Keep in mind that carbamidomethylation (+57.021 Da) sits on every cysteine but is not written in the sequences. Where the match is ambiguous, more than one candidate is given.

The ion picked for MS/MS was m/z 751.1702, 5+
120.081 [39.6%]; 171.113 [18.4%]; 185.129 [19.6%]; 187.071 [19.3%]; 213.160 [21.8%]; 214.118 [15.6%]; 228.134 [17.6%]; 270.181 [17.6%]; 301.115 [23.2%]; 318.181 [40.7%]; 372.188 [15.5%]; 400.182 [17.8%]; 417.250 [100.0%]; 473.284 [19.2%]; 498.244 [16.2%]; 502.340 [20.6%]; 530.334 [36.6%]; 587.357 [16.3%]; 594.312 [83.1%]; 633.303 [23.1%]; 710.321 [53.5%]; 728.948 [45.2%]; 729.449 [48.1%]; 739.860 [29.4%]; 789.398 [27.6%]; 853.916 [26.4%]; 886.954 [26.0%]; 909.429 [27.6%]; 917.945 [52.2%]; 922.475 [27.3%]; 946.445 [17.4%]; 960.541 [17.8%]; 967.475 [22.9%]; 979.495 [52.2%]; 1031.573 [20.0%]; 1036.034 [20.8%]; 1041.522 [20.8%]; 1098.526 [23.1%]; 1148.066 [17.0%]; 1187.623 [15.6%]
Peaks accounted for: 498.244 y4, 710.321 y6 +PD, 946.445 y8 +HV, 633.303 y11++ +YGV, 739.860 y13++ +NV, 789.398 y14++ +V, 853.916 y15++ +E, 917.945 y16++ +Q, 967.475 y17++ +V, 1098.526 y19++ +DF, 1148.066 y20++ +V, 187.071 b2 +GE, 301.115 b3 +N, 400.182 b4 +V, 909.429 y16-NH3++, 372.188 a4, 270.181 int VGL, 120.081 F immonium
Sequence: GENVATTEVADTVGLVDFVQEVNVYGVHVPDHEGR - 0.90
Modified residues: none; Formula: C163H251N45O57; Theoretical neutral mass: 3750.8125 Da; Mass error: +0.6 ppm; Explained intensity: 40%; Protein match: Long-chain fatty acid transport protein 2 (SLC27A2, O14975); Protein positions: 489-523; Taxon: Homo sapiens; Observed mass: 3750.815 Da; Order not fixed by the main ion series: G1-E2, A5-L15, D17-F18, N23-V24, Y25-V27, H28-V29, P30-D31, H32-R35

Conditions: The origin of the sample is Homo sapiens. Conditions of this sample: material: kidney tissue; method: LC-MS/MS, Q Exactive HF. Proteins were proteolysed with trypsin. Method used for fragmentation: HCD.